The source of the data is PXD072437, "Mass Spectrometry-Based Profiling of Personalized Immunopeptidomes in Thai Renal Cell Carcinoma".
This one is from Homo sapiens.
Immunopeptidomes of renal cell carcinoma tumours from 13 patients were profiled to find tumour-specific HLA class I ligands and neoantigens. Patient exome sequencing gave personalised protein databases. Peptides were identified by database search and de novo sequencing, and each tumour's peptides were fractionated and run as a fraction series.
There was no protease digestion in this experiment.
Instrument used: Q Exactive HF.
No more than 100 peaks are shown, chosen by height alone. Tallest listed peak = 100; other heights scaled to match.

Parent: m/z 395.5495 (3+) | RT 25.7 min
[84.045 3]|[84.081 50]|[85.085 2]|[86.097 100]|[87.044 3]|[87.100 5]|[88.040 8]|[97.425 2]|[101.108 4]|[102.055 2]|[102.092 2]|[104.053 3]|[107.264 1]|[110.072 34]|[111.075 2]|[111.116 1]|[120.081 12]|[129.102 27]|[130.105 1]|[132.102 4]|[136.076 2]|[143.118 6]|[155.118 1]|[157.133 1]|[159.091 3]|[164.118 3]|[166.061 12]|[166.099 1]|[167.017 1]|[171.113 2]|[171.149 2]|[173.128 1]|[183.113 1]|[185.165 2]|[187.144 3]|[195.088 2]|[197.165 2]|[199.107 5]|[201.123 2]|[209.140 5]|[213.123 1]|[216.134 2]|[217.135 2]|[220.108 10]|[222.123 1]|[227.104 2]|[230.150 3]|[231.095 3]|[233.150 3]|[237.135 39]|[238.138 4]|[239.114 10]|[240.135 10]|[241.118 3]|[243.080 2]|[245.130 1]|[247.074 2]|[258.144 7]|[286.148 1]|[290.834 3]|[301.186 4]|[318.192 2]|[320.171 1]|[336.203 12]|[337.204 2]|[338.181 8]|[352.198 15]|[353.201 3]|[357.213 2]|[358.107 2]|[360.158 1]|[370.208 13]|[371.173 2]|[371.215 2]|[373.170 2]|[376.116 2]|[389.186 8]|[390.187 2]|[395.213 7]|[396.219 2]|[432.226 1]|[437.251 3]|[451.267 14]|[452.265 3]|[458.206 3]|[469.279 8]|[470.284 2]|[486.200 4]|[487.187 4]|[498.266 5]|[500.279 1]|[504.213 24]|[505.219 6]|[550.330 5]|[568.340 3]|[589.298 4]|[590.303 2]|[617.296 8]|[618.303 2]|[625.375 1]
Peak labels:
y1	132.102
y2	233.150
y3	370.208
y4	469.279
y5	568.340
b2	258.144
b3	389.186
b4	504.213
b5	617.296
y3-H2O	352.198
y4-H2O	451.267
y5-H2O	550.330
b2-H2O	240.135
b2-NH3	241.118
b3-H2O	371.173
b4-H2O	486.200
b4-NH3	487.187
a1	101.108
a2	230.150
a5	589.298
VH-CO internal	209.140
VH internal	237.135
HT internal	239.114
MD internal	247.074
VHT-H2O internal	320.171
VVH internal	336.203
VHT internal	338.181
EMD-H2O internal	358.107
MDI internal	360.158
EMD internal	376.116
VVHT internal	437.251
imm E-H2O	84.045
imm K-NH3	84.081
imm L/I	86.097
imm D	88.040
imm E	102.055
imm M	104.053
imm H	110.072
imm K-NH3 13C	85.085
imm L/I 13C	87.100
imm H 13C	111.075
VH internal 13C	238.138
VVH internal 13C	337.204
y3-H2O 13C	353.201
y3 13C	371.215
b3 13C	390.187
y4 13C	470.284
b4 13C	505.219
a5 13C	590.303
b5 13C	618.303
Sequences that fit:
* KEMDIVVHTL - 99%
Theoretical neutral mass: 1183.6271 Da
Precursor mass error: -0.4 ppm
Bonds covered: 8 of 9
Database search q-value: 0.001